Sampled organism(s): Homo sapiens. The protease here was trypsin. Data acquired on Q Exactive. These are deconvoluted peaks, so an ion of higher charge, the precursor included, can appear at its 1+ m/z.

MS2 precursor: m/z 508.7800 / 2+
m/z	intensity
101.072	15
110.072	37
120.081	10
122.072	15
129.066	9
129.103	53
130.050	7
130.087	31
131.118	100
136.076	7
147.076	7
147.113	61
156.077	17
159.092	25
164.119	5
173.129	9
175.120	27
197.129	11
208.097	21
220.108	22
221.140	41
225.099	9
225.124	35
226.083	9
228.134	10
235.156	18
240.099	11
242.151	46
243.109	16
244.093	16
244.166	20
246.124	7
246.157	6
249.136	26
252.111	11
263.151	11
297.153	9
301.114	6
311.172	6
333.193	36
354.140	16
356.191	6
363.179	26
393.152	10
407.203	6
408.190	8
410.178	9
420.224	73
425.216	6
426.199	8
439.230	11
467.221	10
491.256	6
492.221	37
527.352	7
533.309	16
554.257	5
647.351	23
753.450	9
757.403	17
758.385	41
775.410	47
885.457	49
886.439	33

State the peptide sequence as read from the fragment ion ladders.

The neutral mass calculated from the precursor m/z 508.7800 and charge 2+ is 1015.545 Da.

With water plus a proton (19.018) as the starting point, the y ladder from the C-terminus reads:
y1 147.113: +128.095 = K
y2 333.193: +186.080 = W
y3 420.224: +87.031 = S
y4 533.309: +113.085 = L/I
y5 647.351: +114.042 = N
y6 775.410: +128.059 = Q
Between the last y ion and the whole peptide (MH+): 241.14 = possibly L/I + Q

Partial sequence: [241.14]QNLSWK. L = Leu or Ile.

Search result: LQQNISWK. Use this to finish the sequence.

- LQ: calculated 241.143, observed 241.14
Total: 1015.545 Da calculated, 1015.545 Da from the precursor.

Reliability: firm
Interpreted peaks: y3 = 420.224; y1 = 147.113; y1-H2O = 129.103; y7-H2O = 885.457; y6 = 775.410; b2 = 242.151; y6-NH3 = 758.385; y2 = 333.193; b2-NH3 = 225.124; y7-NH3 = 886.439; y1-NH3 = 130.087; immonium W = 159.092; y5 = 647.351; y6-H2O = 757.403; QN internal = 243.109; y4 = 533.309; immonium Q = 101.072; NI internal = 228.134; b4-NH3 = 467.221; QNI internal = 356.191